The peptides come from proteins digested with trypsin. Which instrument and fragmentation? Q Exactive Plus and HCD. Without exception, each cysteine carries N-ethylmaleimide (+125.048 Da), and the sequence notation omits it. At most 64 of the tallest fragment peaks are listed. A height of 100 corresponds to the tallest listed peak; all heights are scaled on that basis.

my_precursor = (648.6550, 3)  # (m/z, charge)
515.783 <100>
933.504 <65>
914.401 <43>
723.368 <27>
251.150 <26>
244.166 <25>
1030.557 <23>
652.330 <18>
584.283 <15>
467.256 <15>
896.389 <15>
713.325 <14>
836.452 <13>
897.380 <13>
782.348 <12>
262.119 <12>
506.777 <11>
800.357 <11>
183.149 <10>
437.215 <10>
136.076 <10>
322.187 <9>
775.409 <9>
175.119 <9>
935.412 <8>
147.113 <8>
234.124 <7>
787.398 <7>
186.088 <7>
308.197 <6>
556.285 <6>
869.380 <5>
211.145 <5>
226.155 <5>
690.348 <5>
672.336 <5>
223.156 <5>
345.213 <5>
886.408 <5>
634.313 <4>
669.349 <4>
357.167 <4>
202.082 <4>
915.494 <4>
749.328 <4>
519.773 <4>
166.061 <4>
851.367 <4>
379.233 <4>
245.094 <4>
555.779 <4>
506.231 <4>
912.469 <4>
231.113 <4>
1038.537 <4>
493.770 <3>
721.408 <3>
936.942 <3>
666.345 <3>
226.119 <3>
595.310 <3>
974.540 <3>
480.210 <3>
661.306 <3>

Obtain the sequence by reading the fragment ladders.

A neutral mass of 1942.943 Da follows from the precursor at m/z 648.6550 with charge 3+.

We read the y series from the C-terminus, starting from water plus a proton (19.018):
y1 147.113: +128.095 = K
y2 244.166: +97.053 = P
y3 345.213: +101.047 = T
y5 595.310: +250.097 = perhaps S + Y (order unknown)
y6 652.330: +57.020 = G
y7 723.368: +71.038 = A
y8 836.452: +113.084 = L/I
y9 933.504: +97.052 = P
y10 1030.557: +97.053 = P
From: last y ion; to: whole peptide (MH+); difference: 913.39 = an unresolved gap

Start at 1.007 (a proton) and follow the b series from the N-terminus:
b2 251.150: +250.143 = perhaps H + L/I (order unknown)
b3 322.187: +71.037 = A
b4 437.215: +115.028 = D
b5 584.283: +147.068 = F
b6 713.325: +129.042 = a gap consistent with E
b7 800.357: +87.032 = S
b8 914.401: +114.044 = N

Combined: <250.143>ADF<129.042>SNPPLAG<250.097>TPK. These steps give only the mass of each gap. Each L may be isoleucine.

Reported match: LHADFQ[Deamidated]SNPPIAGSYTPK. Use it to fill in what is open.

Gap 250.143 -> LH (250.143)
Gap 129.042 -> Q[Deamidated] (129.043)
Gap 250.097 -> SY (250.095)
The peptide's calculated mass is 1942.942 Da.

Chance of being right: 99%
Labelled peaks: 147.113 is y1; 244.166 is y2; 345.213 is y3; 595.310 is y5; 652.330 is y6; 723.368 is y7; 836.452 is y8; 933.504 is y9; 467.256 is y9^2; 1030.557 is y10; 515.783 is y10^2; 251.150 is b2; 322.187 is b3; 437.215 is b4; 584.283 is b5; 713.325 is b6; 357.167 is b6^2; 800.357 is b7; 914.401 is b8; 506.231 is b9^2; 226.155 is y2-H2O; 915.494 is y9-H2O; 506.777 is y10-H2O^2; 782.348 is b7-H2O; 896.389 is b8-H2O; 897.380 is b8-NH3; 223.156 is a2; 556.285 is a5; 886.408 is a8; 183.149 is internal PI-CO; 202.082 is internal SN; 211.145 is internal PI; 308.197 is internal PPI; 379.233 is internal PPIA; 136.076 is imm. Y